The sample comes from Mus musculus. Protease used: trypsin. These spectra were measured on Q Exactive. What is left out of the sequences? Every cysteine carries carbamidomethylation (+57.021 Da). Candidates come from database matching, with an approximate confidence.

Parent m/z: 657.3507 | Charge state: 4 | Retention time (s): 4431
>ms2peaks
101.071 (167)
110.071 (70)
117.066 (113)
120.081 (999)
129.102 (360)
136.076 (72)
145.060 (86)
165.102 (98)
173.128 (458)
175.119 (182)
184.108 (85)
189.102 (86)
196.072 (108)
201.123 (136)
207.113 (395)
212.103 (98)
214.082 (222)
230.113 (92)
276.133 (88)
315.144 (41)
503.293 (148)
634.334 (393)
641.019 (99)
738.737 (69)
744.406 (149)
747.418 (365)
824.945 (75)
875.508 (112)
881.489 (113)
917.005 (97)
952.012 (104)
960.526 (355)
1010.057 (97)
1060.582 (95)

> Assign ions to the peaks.
101.071: imm(Q), 117.066: a2+, 120.081: imm(F), 145.060: b2+, 173.128: internal TV-CO, 175.119: y1+, 201.123: internal TV, 212.103: internal QT-H2O, 214.082: b3-H2O+, 230.113: internal QT, 276.133: internal FQ, 503.293: y4+, 634.334: y5+, 747.418: y6+, 824.945: y13++, 875.508: y7+, 881.489: y14++, 917.005: y15++, 952.012: y16-NH3++, 960.526: y16++, 1010.057: y17++, 1060.582: y18++

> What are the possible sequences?
GSSFQTVSALFRENLNKLMTNLR, 99%

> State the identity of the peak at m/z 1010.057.
mz=1010.057; ion=y17++; description=the last 17 residues (VSALFRENLNKLMTNLR), charge 2+

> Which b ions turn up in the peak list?
b2.

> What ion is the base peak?
You are looking at imm(F) at m/z 120.081, which corresponds to the immonium ion of phenylalanine.